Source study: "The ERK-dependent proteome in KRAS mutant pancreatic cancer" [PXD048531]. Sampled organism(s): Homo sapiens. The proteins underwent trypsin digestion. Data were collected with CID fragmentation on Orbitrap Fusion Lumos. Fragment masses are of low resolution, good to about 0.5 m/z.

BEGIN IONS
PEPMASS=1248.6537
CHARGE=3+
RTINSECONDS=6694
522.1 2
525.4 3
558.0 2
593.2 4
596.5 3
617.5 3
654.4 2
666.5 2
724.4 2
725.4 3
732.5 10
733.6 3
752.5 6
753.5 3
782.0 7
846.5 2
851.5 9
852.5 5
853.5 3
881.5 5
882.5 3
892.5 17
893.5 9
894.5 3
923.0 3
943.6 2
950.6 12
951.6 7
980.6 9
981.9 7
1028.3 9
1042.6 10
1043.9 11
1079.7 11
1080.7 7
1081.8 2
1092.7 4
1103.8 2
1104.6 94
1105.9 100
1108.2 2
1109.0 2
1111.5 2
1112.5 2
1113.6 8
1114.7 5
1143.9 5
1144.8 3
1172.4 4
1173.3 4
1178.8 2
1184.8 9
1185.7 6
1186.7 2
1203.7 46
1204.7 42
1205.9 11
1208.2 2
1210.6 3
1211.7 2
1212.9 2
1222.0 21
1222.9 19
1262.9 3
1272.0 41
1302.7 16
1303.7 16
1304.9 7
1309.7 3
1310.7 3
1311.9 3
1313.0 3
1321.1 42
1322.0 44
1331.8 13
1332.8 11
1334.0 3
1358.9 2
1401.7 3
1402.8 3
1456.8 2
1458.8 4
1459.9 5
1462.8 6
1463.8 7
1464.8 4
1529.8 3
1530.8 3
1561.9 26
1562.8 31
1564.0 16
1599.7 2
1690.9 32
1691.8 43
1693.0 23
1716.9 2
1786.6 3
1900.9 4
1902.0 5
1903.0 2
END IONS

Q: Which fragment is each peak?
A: {"b3": 617.5, "b4": 732.5, "b4 isotope": 733.6, "y8": 892.5, "y8 isotope": 893.5, "b6": 943.6, "b7": 1042.6, "b17²⁺": 1043.9, "y10": 1104.6, "b18²⁺": 1108.2, "b8": 1113.6, "b8 isotope": 1114.7, "b9": 1184.8, "b9 isotope": 1185.7, "y11": 1203.7, "y11 isotope": 1204.7, "b21²⁺": 1222.0, "y12": 1302.7, "a10": 1303.7, "b23²⁺": 1321.1, "b10": 1331.8, "b10 isotope": 1332.8, "y14": 1458.8, "b11": 1462.8, "y15": 1529.8, "y15 isotope": 1530.8, "b12": 1561.9, "b12 isotope": 1562.8, "b13": 1690.9, "b15": 1900.9, "b15 isotope": 1902.0}

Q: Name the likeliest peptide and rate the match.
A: (tmtpro)-ALQDPNVAAFMVEPIQGEAGVVVPDPGYLMGVR (very high, 99%)

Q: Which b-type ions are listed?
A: b3, b4, b6, b7, b8, b9, b10, b11, b12, b13, b15, b17, b18, b21 and b23.

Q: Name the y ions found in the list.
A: y8, y10, y11, y12, y14 and y15.

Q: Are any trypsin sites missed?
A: No missed sites.

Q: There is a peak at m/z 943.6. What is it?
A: Ion b6 is the peak at m/z 943.6: the first 6 residues (ALQDPN), charge 1+.